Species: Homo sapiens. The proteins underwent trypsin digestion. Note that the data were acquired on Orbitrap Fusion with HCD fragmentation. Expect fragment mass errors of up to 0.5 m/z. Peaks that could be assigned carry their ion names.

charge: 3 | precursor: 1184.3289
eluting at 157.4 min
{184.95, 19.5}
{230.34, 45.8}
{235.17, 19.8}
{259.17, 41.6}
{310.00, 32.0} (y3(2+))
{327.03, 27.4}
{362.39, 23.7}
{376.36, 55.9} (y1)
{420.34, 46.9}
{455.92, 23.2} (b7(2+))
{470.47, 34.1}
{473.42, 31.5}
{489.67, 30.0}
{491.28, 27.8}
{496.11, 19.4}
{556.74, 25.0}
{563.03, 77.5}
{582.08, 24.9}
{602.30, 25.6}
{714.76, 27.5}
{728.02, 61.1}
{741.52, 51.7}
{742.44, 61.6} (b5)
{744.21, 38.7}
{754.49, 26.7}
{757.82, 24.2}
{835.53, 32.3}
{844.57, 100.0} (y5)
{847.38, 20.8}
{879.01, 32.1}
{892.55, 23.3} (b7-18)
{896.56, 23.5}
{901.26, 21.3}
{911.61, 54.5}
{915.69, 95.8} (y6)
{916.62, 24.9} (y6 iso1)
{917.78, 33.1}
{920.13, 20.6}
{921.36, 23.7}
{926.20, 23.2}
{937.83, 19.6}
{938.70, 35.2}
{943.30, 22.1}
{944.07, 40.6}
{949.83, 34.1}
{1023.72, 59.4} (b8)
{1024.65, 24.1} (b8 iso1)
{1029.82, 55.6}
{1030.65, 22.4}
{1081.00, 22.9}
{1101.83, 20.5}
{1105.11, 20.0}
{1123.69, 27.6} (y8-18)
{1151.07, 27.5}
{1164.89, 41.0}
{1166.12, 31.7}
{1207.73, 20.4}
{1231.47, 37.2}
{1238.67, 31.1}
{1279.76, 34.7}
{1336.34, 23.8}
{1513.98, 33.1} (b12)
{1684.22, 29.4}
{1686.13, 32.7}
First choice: [+229.1629]-VVSNLPAITMEEVAPVSVSDAALLAPEEIK[+229.1629] 0.90
Chemical formula: C153[13C]8H270N34[15N]2O50S | Calculated mass: 3549.9621 Da | Precursor error: +0.8 ppm | Intensity explained: 26% | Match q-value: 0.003 | Residues whose order the peaks leave open: V1-L5, P6-A7, T9-E12, V13-L24, P26-E27, E28-I29